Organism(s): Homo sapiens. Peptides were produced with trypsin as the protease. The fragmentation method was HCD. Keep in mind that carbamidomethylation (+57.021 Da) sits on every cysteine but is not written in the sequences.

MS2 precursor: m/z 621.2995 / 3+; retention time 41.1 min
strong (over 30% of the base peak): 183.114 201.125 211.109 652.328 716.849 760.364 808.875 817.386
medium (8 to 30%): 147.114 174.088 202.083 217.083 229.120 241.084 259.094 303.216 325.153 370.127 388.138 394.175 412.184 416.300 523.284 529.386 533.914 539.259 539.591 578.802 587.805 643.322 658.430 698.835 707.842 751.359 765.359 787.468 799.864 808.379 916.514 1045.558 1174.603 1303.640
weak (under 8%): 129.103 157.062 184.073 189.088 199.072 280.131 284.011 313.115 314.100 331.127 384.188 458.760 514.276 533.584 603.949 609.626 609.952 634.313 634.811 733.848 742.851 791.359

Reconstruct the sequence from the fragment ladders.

A neutral mass of 1860.877 Da follows from the precursor at m/z 621.2995 with charge 3+.

We read the y series from the C-terminus, starting from water plus a proton (19.018):
y1 147.114: +128.096 = K
y2 303.216: +156.102 = R
y3 416.300: +113.084 = L/I
y4 529.386: +113.086 = L/I
y5 658.430: +129.044 = E
y6 787.468: +129.038 = E
y7 916.514: +129.046 = E
y8 1045.558: +129.044 = E
y9 1174.603: +129.045 = E
y10 1303.640: +129.037 = E
Taking the last y ion from MH+ leaves 558.24 = a gap (residues unknown)

These singly charged ions give only part of the sequence: [558.24 Da]EEEEEELLRK. Read L as L or I.

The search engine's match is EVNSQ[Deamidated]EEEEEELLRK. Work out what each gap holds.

558.24: EVNSQ[Deamidated], 558.229 by calculation
Peptide mass: 1860.859 Da (calculated).

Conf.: firm
Annotation:
129.10 → y1-18
147.11 → y1
174.09 → int. NS-28
184.07 → int. NS-18
189.09 → int. SQ[Deamidated]-28
199.07 → int. SQ[Deamidated]-18
201.13 → a2
202.08 → int. NS
211.11 → b2-18
217.08 → int. SQ[Deamidated]
229.12 → b2
241.08 → int. Q[Deamidated]E-18
259.09 → int. Q[Deamidated]E
303.22 → y2
313.12 → int. NSQ[Deamidated]-18
325.15 → b3-18
331.13 → int. NSQ[Deamidated]
370.13 → int. Q[Deamidated]EE-18
388.14 → int. Q[Deamidated]EE
412.18 → b4-18
416.30 → y3
458.76 → y7^2
514.28 → y8-18^2
523.28 → y8^2
529.39 → y4
578.80 → y9-18^2
587.81 → y9^2
643.32 → y10-18^2
652.33 → y10^2
658.43 → y5
707.84 → y11-18^2
716.85 → y11^2
751.36 → y12-18^2
760.36 → y12^2
787.47 → y6
808.38 → y13-18^2
808.88 → y13-17^2
817.39 → y13^2
916.51 → y7
1045.56 → y8
1174.60 → y9
1303.64 → y10